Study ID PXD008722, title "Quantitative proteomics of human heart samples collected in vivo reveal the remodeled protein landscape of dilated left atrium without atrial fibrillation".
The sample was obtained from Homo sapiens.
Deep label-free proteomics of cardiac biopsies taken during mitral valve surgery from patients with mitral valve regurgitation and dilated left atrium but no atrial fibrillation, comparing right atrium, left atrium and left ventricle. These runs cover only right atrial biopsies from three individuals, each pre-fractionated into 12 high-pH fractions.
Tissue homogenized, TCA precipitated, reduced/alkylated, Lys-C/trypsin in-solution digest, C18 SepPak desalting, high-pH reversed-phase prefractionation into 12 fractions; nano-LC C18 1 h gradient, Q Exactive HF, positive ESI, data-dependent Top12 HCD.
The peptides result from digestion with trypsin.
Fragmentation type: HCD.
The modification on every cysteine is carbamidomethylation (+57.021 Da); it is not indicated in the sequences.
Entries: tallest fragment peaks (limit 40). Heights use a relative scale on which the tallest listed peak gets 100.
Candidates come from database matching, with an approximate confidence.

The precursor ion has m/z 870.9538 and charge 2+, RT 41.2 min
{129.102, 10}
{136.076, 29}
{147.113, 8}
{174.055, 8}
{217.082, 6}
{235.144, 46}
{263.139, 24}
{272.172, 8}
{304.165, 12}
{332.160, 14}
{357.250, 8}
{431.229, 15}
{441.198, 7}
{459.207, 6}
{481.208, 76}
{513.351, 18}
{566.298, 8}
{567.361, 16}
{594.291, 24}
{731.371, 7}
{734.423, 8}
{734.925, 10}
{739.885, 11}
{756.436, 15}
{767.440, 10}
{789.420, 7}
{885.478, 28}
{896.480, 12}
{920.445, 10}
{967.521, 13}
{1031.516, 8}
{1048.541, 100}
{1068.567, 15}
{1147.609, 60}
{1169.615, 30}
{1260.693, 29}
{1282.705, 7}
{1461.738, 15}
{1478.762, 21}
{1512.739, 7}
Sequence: ELSEITTAEAEPVVPR (confident, 99%)
PTMs: none; Molecular formula: C75H125N19O28; Calculated mass: 1739.8941 Da; Intensity explained: 16%; Observed mass: 1739.893 Da
Fragment ions: 272.17 (y2 +PR), 567.36 (y5 +PVV), 767.44 (y7 +AE), 896.48 (y8 +E), 967.52 (y9 +A), 1068.57 (y10 +T), 1169.62 (y11 +T), 1282.71 (y12 +I), 459.21 (b4), 441.20 (b4-H2O)